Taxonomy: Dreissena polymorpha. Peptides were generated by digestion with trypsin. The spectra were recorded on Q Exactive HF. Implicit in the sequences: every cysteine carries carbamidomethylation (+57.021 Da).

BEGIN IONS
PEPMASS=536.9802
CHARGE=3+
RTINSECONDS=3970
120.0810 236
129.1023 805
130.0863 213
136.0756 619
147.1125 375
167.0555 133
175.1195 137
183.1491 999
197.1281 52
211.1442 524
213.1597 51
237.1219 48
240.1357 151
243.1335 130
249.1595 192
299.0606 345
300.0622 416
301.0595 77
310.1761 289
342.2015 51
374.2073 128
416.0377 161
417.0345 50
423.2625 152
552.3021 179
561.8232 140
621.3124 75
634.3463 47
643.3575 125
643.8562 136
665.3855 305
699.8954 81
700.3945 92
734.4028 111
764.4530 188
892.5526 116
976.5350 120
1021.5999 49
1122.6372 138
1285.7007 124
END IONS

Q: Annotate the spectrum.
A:
  147.1125 y1 +K
  310.1761 y2 +Y
  423.2625 y3 +L
  552.3021 y4 +E
  665.3855 y5 +I
  764.4530 y6 +V
  892.5526 y7 +K
  1021.5999 y8 +E
  1122.6372 y9 +T
  561.8232 y9++
  1285.7007 y10 +Y
  643.3575 y10++
  699.8954 y11++ +I
  211.1442 b2 +LP
  129.1023 y1-H2O
  130.0863 y1-NH3
  634.3463 y10-H2O++
  183.1491 a2
  213.1597 int. VI
  243.1335 int. IE
  342.2015 int. VIE
  374.2073 int. PIY
  136.0756 immonium Y
  643.8562 y10++ iso1
  700.3945 y11++ iso1

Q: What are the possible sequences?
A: LPIYTEKVIELYK, 99%

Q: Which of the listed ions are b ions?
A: b2.

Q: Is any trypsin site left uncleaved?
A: Count: 1. Location: after K7.

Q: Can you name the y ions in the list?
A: y1, y2, y3, y4, y5, y6, y7, y8, y9, y10 and y11.